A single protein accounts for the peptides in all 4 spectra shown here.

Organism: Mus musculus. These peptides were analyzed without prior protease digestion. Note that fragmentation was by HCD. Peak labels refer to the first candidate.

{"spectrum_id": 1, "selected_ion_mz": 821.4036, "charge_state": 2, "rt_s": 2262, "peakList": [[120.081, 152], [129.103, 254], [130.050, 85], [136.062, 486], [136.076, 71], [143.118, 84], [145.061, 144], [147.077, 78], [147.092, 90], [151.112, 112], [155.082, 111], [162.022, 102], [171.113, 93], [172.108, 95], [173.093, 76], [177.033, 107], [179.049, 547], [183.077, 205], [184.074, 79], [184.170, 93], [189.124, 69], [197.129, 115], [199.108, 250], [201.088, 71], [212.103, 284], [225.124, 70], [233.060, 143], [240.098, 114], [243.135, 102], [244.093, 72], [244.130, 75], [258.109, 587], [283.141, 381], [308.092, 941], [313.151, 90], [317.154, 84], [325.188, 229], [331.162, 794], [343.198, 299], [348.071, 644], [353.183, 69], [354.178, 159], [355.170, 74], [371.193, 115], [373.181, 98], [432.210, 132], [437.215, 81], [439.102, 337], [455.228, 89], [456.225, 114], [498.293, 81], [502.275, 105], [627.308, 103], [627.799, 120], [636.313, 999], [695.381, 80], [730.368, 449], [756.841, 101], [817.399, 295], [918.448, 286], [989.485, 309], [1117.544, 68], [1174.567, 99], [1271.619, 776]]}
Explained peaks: 502.275 -> y(5) | 730.368 -> y(7) +PM | 817.399 -> y(8) +S | 918.448 -> y(9) +T | 989.485 -> y(10) +A | 1117.544 -> y(11) +Q | 1174.567 -> y(12) +G | 1271.619 -> y(13) +P | 636.313 -> y(13)^2 | 201.088 -> b(2) +EA | 258.109 -> b(3) +G | 371.193 -> b(4) +L | 627.308 -> y(13)-H2O^2 | 627.799 -> y(13)-NH3^2 | 183.077 -> b(2)-H2O | 240.098 -> b(3)-H2O | 353.183 -> b(4)-H2O | 173.093 -> a(2) | 343.198 -> a(4) | 283.141 -> int. PGQ | 325.188 -> int. GLPG | 354.178 -> int. PGQA | 455.228 -> int. PGQAT
Leading candidate: EAGLPGQATSPMGRVNG
Reliability: 0.99

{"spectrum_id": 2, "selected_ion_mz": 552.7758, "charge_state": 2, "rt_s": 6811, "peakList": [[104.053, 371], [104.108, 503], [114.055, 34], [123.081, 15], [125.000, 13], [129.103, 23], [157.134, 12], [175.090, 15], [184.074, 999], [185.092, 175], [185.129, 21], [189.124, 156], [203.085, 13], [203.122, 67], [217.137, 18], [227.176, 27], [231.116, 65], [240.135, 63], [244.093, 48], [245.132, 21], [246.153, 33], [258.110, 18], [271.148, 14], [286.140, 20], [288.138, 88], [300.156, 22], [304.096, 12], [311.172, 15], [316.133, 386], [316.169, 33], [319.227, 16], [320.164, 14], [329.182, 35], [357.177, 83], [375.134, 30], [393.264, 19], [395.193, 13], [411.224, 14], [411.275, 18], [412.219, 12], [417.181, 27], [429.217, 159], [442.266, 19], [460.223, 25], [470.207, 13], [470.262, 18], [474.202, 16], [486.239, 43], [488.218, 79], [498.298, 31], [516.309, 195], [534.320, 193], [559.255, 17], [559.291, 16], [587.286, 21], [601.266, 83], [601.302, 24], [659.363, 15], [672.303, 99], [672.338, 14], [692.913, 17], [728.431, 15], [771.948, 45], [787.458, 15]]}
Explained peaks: 189.124 -> y(2) +VA | 320.164 -> y(3) +M | 114.055 -> b(1) +[Acetyl]-A | 185.092 -> b(2) +A | 316.133 -> b(3) +M | 429.217 -> b(4) +L | 486.239 -> b(5) +G | 601.266 -> b(6) +D | 672.303 -> b(7) +A | 601.302 -> y(6)-H2O | 288.138 -> a(3) | 244.093 -> int. GDA | 286.140 -> int. LGD | 300.156 -> int. DAI | 316.169 -> int. AML | 357.177 -> int. LGDA | 417.181 -> int. MLGD | 104.053 -> immonium M
Leading candidate: [Acetyl]-AAMLGDAIMVA
Reliability: 0.99

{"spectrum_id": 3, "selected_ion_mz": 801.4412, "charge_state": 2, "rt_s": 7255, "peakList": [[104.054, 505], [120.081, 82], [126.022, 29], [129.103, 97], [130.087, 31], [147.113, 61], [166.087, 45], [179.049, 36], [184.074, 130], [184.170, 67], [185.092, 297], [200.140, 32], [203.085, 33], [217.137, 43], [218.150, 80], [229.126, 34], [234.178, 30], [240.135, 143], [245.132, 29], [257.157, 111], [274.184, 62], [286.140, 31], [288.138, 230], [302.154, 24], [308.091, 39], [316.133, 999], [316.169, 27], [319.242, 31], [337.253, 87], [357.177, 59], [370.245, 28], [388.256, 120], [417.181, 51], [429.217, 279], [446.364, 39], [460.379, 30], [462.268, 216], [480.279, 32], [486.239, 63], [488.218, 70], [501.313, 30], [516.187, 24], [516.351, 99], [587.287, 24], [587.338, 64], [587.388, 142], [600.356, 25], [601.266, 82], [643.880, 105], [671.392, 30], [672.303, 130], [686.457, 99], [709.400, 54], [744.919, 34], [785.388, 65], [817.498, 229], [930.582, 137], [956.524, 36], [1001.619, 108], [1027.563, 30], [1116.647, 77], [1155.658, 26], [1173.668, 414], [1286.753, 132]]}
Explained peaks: 147.113 -> y(1) +K | 218.150 -> y(2) +A | 388.256 -> y(4) +GL | 516.351 -> y(5) +K | 587.388 -> y(6) +A | 686.457 -> y(7) +V | 817.498 -> y(8) +M | 930.582 -> y(9) +I | 1001.619 -> y(10) +A | 501.313 -> y(10)^2 | 1116.647 -> y(11) +D | 1173.668 -> y(12) +G | 587.338 -> y(12)^2 | 1286.753 -> y(13) +L | 643.880 -> y(13)^2 | 709.400 -> y(14)^2 +M | 744.919 -> y(15)^2 +A | 185.092 -> b(2) +[Acetyl]-AA | 316.133 -> b(3) +M | 429.217 -> b(4) +L | 486.239 -> b(5) +G | 601.266 -> b(6) +D | 672.303 -> b(7) +A | 785.388 -> b(8) +I | 129.103 -> y(1)-H2O | 130.087 -> y(1)-NH3 | 200.140 -> y(2)-H2O | 370.245 -> y(4)-H2O | 1155.658 -> y(12)-H2O | 288.138 -> a(3) | 203.085 -> int. AM | 217.137 -> int. ML-CO | 245.132 -> int. ML | 286.140 -> int. LGD | 302.154 -> int. MLG | 316.169 -> int. AML | 357.177 -> int. LGDA | 417.181 -> int. MLGD | 104.054 -> immonium M
Leading candidate: [Acetyl]-AAMLGDAIMVAKGLAK
Reliability: 0.99

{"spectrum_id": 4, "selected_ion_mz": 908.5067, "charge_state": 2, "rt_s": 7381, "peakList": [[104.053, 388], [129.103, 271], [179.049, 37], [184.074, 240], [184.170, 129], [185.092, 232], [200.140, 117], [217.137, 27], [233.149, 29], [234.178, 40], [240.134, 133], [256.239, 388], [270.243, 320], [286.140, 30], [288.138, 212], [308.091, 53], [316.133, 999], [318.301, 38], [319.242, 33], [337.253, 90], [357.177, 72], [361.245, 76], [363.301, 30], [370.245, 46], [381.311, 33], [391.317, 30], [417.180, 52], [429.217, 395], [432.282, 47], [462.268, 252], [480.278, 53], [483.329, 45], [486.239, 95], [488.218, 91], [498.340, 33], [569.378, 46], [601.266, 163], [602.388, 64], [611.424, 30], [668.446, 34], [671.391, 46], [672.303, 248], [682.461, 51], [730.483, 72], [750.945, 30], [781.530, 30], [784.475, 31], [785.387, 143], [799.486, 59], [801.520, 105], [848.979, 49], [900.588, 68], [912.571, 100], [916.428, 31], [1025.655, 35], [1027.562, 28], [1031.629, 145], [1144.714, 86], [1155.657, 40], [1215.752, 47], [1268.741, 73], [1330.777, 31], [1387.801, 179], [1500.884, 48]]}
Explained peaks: 233.149 -> y(2) +LT | 361.245 -> y(3) +K | 432.282 -> y(4) +A | 602.388 -> y(6) +GL | 730.483 -> y(7) +K | 801.520 -> y(8) +A | 900.588 -> y(9) +V | 1031.629 -> y(10) +M | 1144.714 -> y(11) +I | 1215.752 -> y(12) +A | 1330.777 -> y(13) +D | 1387.801 -> y(14) +G | 1500.884 -> y(15) +L | 750.945 -> y(15)^2 | 185.092 -> b(2) +[Acetyl]-AA | 316.133 -> b(3) +M | 429.217 -> b(4) +L | 486.239 -> b(5) +G | 601.266 -> b(6) +D | 672.303 -> b(7) +A | 785.387 -> b(8) +I | 916.428 -> b(9) +M | 848.979 -> b(17)^2 | 288.138 -> a(3) | 200.140 -> int. AK | 286.140 -> int. LGD | 357.177 -> int. LGDA | 370.245 -> int. AKGL | 417.180 -> int. MLGD | 104.053 -> immonium M
Leading candidate: [Acetyl]-AAMLGDAIMVAKGLAKLT
Reliability: 0.99

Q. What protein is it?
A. Atypical kinase COQ8A, mitochondrial (Coq8a, Q60936).

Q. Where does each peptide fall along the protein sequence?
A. AAMLGDAIMVA (2-12), AAMLGDAIMVAKGLAK (2-17), AAMLGDAIMVAKGLAKLT (2-19), EAGLPGQATSPMGRVNG (124-140).

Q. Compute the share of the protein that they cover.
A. Sequence coverage: 35/645 residues, 5%.